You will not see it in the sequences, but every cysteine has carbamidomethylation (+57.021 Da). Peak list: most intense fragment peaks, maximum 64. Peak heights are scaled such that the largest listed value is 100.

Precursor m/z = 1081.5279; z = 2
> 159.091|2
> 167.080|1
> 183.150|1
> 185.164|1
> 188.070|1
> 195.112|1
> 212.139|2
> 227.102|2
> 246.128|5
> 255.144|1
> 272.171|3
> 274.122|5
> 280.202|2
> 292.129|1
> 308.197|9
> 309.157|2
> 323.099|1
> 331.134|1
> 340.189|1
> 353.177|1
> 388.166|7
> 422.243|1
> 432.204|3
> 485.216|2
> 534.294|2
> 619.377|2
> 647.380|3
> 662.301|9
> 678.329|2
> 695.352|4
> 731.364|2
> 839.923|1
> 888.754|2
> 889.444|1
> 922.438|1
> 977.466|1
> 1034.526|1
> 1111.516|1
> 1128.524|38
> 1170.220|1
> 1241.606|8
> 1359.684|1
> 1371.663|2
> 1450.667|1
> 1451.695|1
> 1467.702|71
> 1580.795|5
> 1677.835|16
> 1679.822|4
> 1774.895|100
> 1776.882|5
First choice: CLNPPLPEIPNGEWLCPR 0.99
Modified residues: only the fixed ones
Molecular formula: C96H148N26O27S2
Monoisotopic mass: 2161.0449 Da
Precursor error: -1.7 ppm
Explained intensity: 87%
Backbone bonds with an ion: 10 of 17
Measured neutral mass: 2161.041 Da
Order not shown by the fragments: C1-L2, P7-E8, P10-E13, W14-L15, P17-R18
Annotation:
y2 +PR 272.171
y3 +C 432.204
y5 +WL 731.364
y9 1128.524
y10 +I 1241.606
y12 +PE 1467.702
y13 +L 1580.795
y14 +P 1677.835
y15 +P 1774.895
b2 +CL 274.122
b3 +N 388.166
b4 +P 485.216
b6 +PL 695.352
b9 +PEI 1034.526
y2-NH3 255.144
y12-NH3 1450.667
b6-NH3 678.329
a2 246.128
int(PP) 195.112
int(PE) 227.102
int(PPL) 308.197
int(NPP) 309.157
int(LPE) 340.189
int(PPLPE) 534.294
int(PPLPEI) 647.380
W immonium 159.091

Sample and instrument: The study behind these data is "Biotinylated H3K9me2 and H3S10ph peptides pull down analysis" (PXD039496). Sample from Mus musculus. Experimental condition: strain: EGFP-SSC cell line; material: spermatogonial stem cell lysate; time: 48 h differentiation co-culture; extract: biotin-streptavidin peptide pull-down, on-bead digest. Proteins were proteolysed with trypsin. MS used: Orbitrap Fusion Lumos. Peaks come from MaxQuant's processed lists, in which most multiply charged fragments are given as 1+.